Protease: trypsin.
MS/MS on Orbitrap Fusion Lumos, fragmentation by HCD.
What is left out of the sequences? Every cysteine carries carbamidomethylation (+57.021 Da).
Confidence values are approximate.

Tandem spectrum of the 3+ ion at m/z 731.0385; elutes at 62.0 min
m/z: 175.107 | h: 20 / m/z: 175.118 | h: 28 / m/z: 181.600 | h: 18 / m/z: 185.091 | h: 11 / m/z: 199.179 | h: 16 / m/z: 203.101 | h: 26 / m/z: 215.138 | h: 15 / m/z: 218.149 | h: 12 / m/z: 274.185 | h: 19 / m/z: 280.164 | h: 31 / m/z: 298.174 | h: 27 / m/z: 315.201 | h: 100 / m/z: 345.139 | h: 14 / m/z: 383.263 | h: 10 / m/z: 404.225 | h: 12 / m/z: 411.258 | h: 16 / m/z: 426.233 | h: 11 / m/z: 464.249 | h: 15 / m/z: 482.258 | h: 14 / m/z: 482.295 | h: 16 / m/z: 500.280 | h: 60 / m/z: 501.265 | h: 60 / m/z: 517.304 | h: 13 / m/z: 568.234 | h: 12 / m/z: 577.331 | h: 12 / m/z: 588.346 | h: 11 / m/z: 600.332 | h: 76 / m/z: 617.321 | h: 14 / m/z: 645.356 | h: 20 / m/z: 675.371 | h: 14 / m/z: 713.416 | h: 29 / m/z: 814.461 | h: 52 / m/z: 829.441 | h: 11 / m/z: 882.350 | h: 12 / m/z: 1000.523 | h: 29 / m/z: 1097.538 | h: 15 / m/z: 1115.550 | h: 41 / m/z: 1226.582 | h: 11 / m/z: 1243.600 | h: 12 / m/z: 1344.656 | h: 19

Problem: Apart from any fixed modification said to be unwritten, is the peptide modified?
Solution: Yes. Modification list: deamidation on Q18.

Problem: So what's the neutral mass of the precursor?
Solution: It is 2190.094 Da, since (m/z − 1.00728) × 3 gives that value.

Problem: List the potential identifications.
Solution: TTPSIIAYTQDGETLVGQ[+0.9840]PAK - good, 95%

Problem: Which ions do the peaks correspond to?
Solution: 315.201 (y3); 600.332 (y6); 501.265 (y5); 814.461 (y8); 1115.550 (y11); 713.416 (y7); 1000.523 (y10); 298.174 (y3-17); 203.101 (b2); 645.356 (int. PSIIAY); 175.107 (a2); 1344.656 (y13); 482.295 (int. PSIIA); 411.258 (int. PSII); 1097.538 (y11-18); 215.138 (int. TL); 482.258 (b5-18); 345.139 (int. TQD); 218.149 (y2); 1243.600 (y12); 1226.582 (y12-17); 829.441 (b8-18); 185.091 (b2-18); 426.233 (y4-18)

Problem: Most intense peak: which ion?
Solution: At m/z 315.201: y3, corresponding to the last 3 residues (PAK), charge 1+.

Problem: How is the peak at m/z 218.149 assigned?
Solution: The peak at m/z 218.149 is assigned to y2, which represents the last 2 residues (AK), charge 1+.

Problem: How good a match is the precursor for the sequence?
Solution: The error is -5.4 ppm, given a calculated m/z of 731.0425.

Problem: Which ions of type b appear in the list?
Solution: b2.